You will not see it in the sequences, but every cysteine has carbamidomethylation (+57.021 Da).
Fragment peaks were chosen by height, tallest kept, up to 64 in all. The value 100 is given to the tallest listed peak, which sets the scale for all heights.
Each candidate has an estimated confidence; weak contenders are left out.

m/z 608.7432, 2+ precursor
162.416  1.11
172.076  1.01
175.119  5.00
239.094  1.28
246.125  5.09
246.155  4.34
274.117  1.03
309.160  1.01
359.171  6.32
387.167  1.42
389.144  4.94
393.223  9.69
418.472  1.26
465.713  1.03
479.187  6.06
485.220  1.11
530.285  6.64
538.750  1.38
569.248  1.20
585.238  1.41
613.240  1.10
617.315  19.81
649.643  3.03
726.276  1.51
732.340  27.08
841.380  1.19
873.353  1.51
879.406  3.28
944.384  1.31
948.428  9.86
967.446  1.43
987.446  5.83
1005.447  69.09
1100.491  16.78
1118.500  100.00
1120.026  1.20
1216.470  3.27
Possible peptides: {"(ac)-AGS(ph)FDSHFAR": "99%"}
Calculated mass: 1215.4710 Da | Bonds covered: 7 of 9 | Protein match: Ankyrin repeat and sterile alpha motif domain-containing protein 1B-like isoform X11 (LOC113048150, A0A6P6JZW4) | Measured neutral mass: 1215.472 Da
What each peak is: 175.12 is y(1); 246.16 is y(2); 309.16 is y(5) 2+; 387.17 is b(4)-H3PO4; 393.22 is y(3); 530.29 is y(4); 617.32 is y(5); 726.28 is b(7)-H3PO4; 732.34 is y(6); 873.35 is b(8)-H3PO4; 879.41 is y(7); 944.38 is b(9)-H3PO4; 948.43 is y(8)-H3PO4; 1005.45 is y(9)-H3PO4; 1216.47 is p

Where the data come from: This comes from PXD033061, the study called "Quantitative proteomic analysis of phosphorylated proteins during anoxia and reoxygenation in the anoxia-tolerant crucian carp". This one is from Carassius carassius. The study asks how protein phosphorylation in the brain and liver of the anoxia-tolerant crucian carp changes during anoxia and reoxygenation. Fish were kept 5 days in normoxia, 5 days in anoxia, or 5 days in anoxia followed by 1 day of reoxygenation, and phosphopeptides were quantified label-free. This deposit holds only brain runs. Sample conditions: material: brain; extract: phosphopeptides (TiO2 enrichment). Cleaved with trypsin. The spectra were recorded on Q Exactive.